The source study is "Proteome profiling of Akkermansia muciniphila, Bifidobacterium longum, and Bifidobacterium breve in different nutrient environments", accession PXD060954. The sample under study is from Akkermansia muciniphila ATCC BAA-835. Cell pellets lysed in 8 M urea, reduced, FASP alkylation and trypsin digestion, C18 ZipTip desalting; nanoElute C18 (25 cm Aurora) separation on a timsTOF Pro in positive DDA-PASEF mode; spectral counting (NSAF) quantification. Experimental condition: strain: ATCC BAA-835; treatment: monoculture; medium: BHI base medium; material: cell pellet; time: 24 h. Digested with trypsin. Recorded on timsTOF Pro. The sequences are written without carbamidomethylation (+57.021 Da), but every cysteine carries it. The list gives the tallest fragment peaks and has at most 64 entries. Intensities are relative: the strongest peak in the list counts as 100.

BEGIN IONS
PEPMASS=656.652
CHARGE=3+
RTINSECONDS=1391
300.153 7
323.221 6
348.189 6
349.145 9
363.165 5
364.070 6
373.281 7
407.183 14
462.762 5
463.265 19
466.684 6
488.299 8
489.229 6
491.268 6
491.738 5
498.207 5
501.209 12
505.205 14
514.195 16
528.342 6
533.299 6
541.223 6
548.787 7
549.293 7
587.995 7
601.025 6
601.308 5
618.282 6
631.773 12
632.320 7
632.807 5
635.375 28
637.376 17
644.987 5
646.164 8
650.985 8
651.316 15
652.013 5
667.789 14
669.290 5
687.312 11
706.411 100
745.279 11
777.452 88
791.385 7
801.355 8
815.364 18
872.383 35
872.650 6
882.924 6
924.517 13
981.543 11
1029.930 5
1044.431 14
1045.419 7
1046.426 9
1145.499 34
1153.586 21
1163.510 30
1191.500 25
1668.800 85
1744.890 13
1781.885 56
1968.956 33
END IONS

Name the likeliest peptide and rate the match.
1. DALSHYQGN[+0.9840]GFAAFDILK (prob. 99%)

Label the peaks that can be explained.
y6 = 706.411; y7 = 777.452; y15 = 1668.800; y16 = 1781.885; b8 = 872.383; a11 = 1163.510; y5 = 635.375; b11 = 1191.500; y11 = 1153.586; b7 = 815.364; prec-17^3 M+1 = 651.316; b10 = 1044.431; y8 = 924.517; b12^2 = 631.773; b6 = 687.312; y9 = 981.543; prec-17^3 = 650.985; y4 = 488.299; b3 = 300.153; y14^2 = 791.385; y12-18^2 = 632.320; y10^2 M+1 = 549.293; y3 = 373.281; y10^2 = 548.787; y16-17^2 = 882.924; y9^2 = 491.268; y8^2 = 462.762; y12-17^2 = 632.807; b6-18 = 669.290

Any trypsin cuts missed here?
No missed cleavages.

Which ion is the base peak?
m/z 706.411 is assigned as y6, that is, the last 6 residues (AFDILK), charge 1+.

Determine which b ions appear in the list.
b3, b6, b7, b8, b10, b11 and b12.